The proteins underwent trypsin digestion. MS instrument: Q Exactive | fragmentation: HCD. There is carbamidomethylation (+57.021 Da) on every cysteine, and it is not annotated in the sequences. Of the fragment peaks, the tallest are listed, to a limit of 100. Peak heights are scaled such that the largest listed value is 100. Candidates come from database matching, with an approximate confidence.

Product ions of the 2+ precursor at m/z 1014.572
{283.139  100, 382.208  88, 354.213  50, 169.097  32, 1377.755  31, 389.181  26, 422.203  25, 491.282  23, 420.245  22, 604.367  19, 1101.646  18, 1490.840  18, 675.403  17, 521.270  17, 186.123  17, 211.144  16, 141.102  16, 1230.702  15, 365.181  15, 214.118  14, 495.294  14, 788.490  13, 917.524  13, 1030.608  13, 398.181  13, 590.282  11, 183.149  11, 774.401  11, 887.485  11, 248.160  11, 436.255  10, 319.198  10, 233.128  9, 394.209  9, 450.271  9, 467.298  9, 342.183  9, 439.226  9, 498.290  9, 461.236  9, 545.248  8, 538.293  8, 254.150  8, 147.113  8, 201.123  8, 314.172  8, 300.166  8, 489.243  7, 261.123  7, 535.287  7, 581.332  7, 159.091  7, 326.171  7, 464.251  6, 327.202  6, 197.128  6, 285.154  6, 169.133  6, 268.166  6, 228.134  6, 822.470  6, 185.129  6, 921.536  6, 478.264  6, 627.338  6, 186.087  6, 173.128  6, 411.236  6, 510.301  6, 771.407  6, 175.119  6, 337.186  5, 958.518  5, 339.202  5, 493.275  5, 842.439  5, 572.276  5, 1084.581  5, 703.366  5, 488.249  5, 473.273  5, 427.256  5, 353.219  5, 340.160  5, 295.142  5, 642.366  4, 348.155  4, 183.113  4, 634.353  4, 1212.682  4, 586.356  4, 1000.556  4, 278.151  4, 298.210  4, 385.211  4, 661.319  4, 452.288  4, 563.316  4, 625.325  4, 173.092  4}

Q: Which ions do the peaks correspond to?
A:
| m/z | ion |
|---|---|
| 147.113 | y1 |
| 248.160 | y2 |
| 319.198 | y3 |
| 420.245 | y4 |
| 491.282 | y5 |
| 604.367 | y6 |
| 675.403 | y7 |
| 788.490 | y8 |
| 917.524 | y9 |
| 1030.608 | y10 |
| 1101.646 | y11 |
| 1230.702 | y12 |
| 1377.755 | y13 |
| 1490.840 | y14 |
| 254.150 | b3 |
| 439.226 | b5 |
| 538.293 | b6 |
| 473.273 | y5-H2O |
| 586.356 | y6-H2O |
| 1212.682 | y12-H2O |
| 422.203 | b5-NH3 |
| 521.270 | b6-NH3 |
| 634.353 | b7-NH3 |
| 411.236 | a5 |
| 510.301 | a6 |
| 268.166 | internal VPA |
| 283.139 | internal PAN |
| 285.154 | internal ANV |
| 298.210 | internal LAL |
| 314.172 | internal EAL |
| 327.202 | internal NVI |
| 348.155 | internal FEA |
| 382.208 | internal VPAN |
| 427.256 | internal ALEL |
| 461.236 | internal IFEA |
| 495.294 | internal PANVI |

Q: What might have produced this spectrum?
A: GVPANVIFEALELALATATK, probability 99%

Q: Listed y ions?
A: y1, y2, y3, y4, y5, y6, y7, y8, y9, y10, y11, y12, y13 and y14.

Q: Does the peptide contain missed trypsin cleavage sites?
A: No missed sites.